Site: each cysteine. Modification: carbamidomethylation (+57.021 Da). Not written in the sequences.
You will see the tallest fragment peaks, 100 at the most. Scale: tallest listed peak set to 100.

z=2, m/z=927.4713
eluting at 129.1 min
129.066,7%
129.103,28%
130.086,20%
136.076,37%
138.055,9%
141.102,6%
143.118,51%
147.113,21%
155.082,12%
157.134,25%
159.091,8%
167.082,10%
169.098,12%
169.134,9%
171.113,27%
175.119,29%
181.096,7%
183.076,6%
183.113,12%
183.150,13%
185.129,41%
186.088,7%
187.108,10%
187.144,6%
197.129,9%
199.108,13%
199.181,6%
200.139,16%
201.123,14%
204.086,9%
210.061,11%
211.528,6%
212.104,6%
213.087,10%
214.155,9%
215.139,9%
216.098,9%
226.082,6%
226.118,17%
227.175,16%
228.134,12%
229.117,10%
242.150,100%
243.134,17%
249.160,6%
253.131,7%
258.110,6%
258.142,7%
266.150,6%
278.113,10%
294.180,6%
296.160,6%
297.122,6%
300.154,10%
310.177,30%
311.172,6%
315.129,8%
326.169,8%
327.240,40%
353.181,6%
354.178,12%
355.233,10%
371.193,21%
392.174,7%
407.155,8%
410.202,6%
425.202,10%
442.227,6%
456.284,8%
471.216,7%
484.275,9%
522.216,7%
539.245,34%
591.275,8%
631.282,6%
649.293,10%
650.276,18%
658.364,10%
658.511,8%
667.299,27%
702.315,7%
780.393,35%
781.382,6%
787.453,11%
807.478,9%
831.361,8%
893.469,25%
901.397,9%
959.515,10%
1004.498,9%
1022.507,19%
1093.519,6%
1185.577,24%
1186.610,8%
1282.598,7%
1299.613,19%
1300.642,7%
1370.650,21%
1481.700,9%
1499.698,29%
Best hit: LAGIEANYELLQNDYK [99%]
Modifications: none; Theoretical neutral mass: 1852.9207 Da; Precursor error: +4.0 ppm; Matched intensity: 63%; Bond coverage: 14 of 15; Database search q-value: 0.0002; Source protein: Rho-associated protein kinase let-502 (let-502, P92199); Species: Caenorhabditis elegans
Peak labels:
internal AG: 129.066
y1-H2O: 129.103
y1-NH3: 130.086
immonium Y: 136.076
internal GI-CO: 143.118
y1: 147.113
a2: 157.134
internal GI: 171.113
b2: 185.129
internal AN: 186.088
internal LL-CO: 199.181
a3: 214.155
internal IE-CO: 215.139
internal LL: 227.175
b3: 242.150
internal IE: 243.134
internal NY: 278.113
internal GIE: 300.154
y2: 310.177
internal EAN: 315.129
a4: 327.240
b4: 355.233
internal AGIE: 371.193
internal NYE: 407.155
y3: 425.202
a5: 456.284
internal LQND: 471.216
b5: 484.275
y4-NH3: 522.216
y4: 539.245
y5-H2O: 649.293
y5-NH3: 650.276
y5: 667.299
y6: 780.393
y7: 893.469
y8-H2O: 1004.498
y8: 1022.507
y9: 1185.577
y10-NH3: 1282.598
y10: 1299.613
y11: 1370.650
y12-H2O: 1481.700
y12: 1499.698

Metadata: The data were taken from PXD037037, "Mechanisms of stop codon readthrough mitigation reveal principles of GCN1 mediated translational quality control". Species in the dataset: Caenorhabditis elegans and Homo sapiens. Enzyme: trypsin. Spectra were acquired by HCD fragmentation; the instrument was Q Exactive HF.